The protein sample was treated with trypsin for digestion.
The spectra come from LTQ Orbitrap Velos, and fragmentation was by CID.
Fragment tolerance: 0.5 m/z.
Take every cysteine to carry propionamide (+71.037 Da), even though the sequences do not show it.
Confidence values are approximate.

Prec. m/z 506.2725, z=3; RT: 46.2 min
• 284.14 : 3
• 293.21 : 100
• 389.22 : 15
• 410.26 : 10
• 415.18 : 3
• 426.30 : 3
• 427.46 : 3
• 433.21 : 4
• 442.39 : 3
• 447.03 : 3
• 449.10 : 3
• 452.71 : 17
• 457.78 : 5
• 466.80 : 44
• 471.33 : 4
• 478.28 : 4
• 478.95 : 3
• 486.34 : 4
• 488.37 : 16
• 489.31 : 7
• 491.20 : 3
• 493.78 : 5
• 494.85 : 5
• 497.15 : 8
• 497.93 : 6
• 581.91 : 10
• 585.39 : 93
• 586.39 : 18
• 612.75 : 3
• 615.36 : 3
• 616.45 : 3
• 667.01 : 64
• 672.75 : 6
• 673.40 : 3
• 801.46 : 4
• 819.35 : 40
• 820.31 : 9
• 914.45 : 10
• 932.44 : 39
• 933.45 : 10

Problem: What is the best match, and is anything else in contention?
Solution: ATLEAM(+15.99)EGLPVTIR
Certainty: firm

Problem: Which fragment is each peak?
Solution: 293.21 = y5++, 389.22 = y3, 410.26 = b8++, 415.18 = b4, 457.78 = b9-H2O++, 466.80 = b9++, 471.33 = y4-NH3, 486.34 = b5, 488.37 = y4, 489.31 = y4 iso1, 585.39 = y5, 586.39 = y5 iso1, 819.35 = b8, 820.31 = b8 iso1, 914.45 = b9-H2O, 932.44 = b9, 933.45 = b9 iso1

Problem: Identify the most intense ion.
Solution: The annotation at m/z 293.21 is y5++, which stands for the last 5 residues (PVTIR), charge 2+.

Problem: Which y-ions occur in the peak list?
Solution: y3, y4 and y5.

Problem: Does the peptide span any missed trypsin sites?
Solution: None present.

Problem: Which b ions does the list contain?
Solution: b4, b5, b8 and b9.